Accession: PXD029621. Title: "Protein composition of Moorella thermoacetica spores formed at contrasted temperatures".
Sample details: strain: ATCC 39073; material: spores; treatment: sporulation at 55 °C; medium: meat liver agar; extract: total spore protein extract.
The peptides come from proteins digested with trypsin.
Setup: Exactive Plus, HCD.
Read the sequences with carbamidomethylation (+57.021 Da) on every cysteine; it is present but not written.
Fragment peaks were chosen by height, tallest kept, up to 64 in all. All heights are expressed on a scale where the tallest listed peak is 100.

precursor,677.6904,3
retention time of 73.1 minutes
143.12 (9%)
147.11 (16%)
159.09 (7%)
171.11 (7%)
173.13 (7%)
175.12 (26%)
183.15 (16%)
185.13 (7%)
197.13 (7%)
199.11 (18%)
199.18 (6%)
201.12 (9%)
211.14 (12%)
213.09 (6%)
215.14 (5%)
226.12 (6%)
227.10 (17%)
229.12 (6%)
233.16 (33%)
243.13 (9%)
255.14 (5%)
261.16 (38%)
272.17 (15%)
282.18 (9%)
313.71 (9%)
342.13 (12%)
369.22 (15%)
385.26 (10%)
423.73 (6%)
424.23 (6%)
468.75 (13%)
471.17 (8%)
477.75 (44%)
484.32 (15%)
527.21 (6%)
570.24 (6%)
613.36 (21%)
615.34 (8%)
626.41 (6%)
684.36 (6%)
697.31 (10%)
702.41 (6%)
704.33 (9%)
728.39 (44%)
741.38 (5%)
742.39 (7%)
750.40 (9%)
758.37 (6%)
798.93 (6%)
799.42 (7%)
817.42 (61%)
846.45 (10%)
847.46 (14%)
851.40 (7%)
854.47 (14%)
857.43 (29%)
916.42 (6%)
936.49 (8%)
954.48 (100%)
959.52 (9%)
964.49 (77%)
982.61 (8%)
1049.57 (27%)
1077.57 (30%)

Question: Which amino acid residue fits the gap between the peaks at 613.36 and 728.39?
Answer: Observed difference: 115.03. Matching residue: aspartate (D). Residue mass: 115.03.

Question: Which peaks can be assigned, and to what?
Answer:
- 175.12: y1
- 272.17: y2
- 385.26: y3
- 484.32: y4
- 613.36: y5
- 728.39: y6
- 857.43: y7
- 954.48: y8
- 477.75: y8(2+)
- 171.11: b2
- 817.42: b7
- 964.49: b8
- 1077.57: b9
- 255.14: y2-NH3
- 468.75: y8-H2O(2+)
- 424.23: b4-H2O
- 143.12: a2
- 936.49: a8
- 1049.57: a9
- 183.15: int. IP-CO
- 199.11: int. PE-CO
- 201.12: int. EV-CO
- 211.14: int. IP
- 227.10: int. PE
- 229.12: int. EV
- 342.13: int. PED
- 471.17: int. PEDE
- 570.24: int. PEDEV

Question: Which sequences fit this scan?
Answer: LGDRLFDFIPEDEVIPR [almost certain, 99%]

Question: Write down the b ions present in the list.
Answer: b2, b7, b8 and b9.

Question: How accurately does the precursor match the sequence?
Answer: We calculate m/z 677.6897, so the error is +1.0 ppm.